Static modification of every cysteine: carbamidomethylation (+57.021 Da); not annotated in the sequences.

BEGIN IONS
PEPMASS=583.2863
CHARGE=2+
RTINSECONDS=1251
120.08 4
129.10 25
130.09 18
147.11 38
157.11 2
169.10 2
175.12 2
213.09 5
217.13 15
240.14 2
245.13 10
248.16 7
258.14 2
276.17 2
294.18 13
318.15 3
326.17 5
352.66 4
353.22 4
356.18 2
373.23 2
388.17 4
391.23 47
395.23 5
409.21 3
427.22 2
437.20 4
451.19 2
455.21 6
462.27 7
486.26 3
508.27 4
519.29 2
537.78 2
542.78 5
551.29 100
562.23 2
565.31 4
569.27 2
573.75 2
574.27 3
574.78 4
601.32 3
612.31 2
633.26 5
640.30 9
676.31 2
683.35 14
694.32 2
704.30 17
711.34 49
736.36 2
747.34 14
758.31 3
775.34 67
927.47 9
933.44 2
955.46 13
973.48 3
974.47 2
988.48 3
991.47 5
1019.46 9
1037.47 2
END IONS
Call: RM(+15.99)EEAAAPFK (very strong)
Calculated mass: 1164.5597 Da
Precursor error: -1.5 ppm
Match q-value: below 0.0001
Protein match: Complement component c3b, tandem duplicate 1 (LOC127354096, A0A8C4GSL5)
Position in protein: 1363-1372
Taxon: Dicentrarchus labrax
Neutral mass: 1164.558 Da
Identified fragments: imm. F 120.08 | y1-H2O 129.10 | y1-NH3 130.09 | y1 147.11 | AP internal 169.10 | PF-CO internal 217.13 | AAP internal 240.14 | PF internal 245.13 | y2-H2O 276.17 | y2 294.18 | b6(2+) 352.66 | b7(2+) 388.17 | y3 391.23 | y4 462.27 | prec-CH4SO(2+) 551.29 | b4 562.23 | b5-CH4SO 569.27 | prec-NH3(2+) 574.78 | b5 633.26 | b6-CH4SO 640.30 | a6 676.31 | b6 704.30 | b7-CH4SO 711.34 | a7 747.34 | b7-NH3 758.31 | b7 775.34 | b9-CH4SO 955.46 | a9 991.47 | b9 1019.46

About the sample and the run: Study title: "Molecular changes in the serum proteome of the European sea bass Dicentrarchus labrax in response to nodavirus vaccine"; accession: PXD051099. Sample source (organism): Dicentrarchus labrax. The protease here was trypsin. Which instrument? Orbitrap Exploris 480.